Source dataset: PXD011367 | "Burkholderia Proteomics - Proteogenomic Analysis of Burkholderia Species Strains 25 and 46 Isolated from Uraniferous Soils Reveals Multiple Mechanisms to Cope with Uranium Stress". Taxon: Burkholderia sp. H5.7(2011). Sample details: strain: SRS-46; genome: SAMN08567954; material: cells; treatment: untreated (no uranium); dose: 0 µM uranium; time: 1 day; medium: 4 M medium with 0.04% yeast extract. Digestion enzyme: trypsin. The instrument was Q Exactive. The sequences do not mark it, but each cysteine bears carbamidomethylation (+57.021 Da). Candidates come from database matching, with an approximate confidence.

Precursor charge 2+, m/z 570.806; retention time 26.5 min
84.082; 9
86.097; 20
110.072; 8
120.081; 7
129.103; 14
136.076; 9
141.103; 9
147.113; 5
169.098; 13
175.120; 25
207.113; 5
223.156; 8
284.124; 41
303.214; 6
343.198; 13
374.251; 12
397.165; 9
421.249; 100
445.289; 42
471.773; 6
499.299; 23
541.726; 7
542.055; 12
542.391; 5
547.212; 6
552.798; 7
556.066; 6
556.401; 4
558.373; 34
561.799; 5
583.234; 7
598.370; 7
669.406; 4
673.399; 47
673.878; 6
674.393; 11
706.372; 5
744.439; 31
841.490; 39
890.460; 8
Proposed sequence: [-17.0265]-QSTPADIAAKR (prob. 0.99)
Calculated mass: 1139.5935 Da; Bond coverage: 9 of 10; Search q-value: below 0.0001; Measured neutral mass: 1139.597 Da
Interpreted peaks:
m/z 84.082: immonium K-NH3
m/z 86.097: immonium L/I
m/z 141.103: internal PA-CO
m/z 169.098: internal PA
m/z 175.120: y1
m/z 284.124: internal PAD
m/z 303.214: y2
m/z 374.251: y3
m/z 421.249: y8++
m/z 445.289: y4
m/z 471.773: y9++
m/z 558.373: y5
m/z 561.799: prec-H2O++
m/z 583.234: b6
m/z 673.399: y6
m/z 744.439: y7
m/z 841.490: y8